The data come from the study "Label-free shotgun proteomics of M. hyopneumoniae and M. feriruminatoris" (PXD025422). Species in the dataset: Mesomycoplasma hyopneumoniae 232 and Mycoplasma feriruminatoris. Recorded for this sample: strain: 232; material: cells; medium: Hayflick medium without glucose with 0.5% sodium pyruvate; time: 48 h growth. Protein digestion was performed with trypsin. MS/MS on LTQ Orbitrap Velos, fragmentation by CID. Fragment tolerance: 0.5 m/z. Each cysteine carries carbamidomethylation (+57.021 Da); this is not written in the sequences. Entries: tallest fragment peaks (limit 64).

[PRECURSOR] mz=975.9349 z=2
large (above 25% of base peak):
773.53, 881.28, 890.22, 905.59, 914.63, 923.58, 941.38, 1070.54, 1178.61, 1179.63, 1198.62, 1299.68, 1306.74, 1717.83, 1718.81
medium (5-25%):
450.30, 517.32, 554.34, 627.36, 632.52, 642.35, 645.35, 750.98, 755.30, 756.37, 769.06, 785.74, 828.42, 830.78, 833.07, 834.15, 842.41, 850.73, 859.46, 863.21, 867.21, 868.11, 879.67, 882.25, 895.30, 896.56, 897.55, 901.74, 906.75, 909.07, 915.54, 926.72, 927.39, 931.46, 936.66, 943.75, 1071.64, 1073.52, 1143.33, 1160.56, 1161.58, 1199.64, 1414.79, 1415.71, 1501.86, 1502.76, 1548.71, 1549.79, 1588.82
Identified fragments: y4+ at 450.30, b5+ at 517.32, b6-H2O+ at 627.36, b6+ at 645.35, b7-NH3+ at 756.37, b7+ at 773.53, a8+ at 842.41, b16++ at 859.46, y8+ at 881.28, y8+ isotope at 882.25, y16++ at 890.22, b17-H2O++ at 914.63, b17++ or b9-H2O+ at 923.58, b9+ at 941.38, b10+ at 1070.54, b10+ isotope at 1071.64, y11-H2O+ at 1160.56, y11+ at 1178.61, y11+ isotope at 1179.63, b11+ at 1198.62, b11+ isotope at 1199.64, b12+ at 1299.68, y12+ at 1306.74, b13+ at 1414.79, b14+ at 1501.86, b14+ isotope at 1502.76, y14+ at 1548.71, y14+ isotope at 1549.79, b15+ at 1588.82, b16+ at 1717.83, b16+ isotope at 1718.81
Candidate peptides:
1. ATTENQKPAEQTDSSEQS 99%
Theoretical neutral mass: 1949.8450 Da
Precursor mass error: +5.2 ppm
Matched intensity: 60%
Cleavages seen: 13 of 17
Species: Mesomycoplasma hyopneumoniae
Precursor neutral mass: 1949.855 Da
Order not shown by the fragments: A1-T2, T3-E4, P8-A9, Q17-S18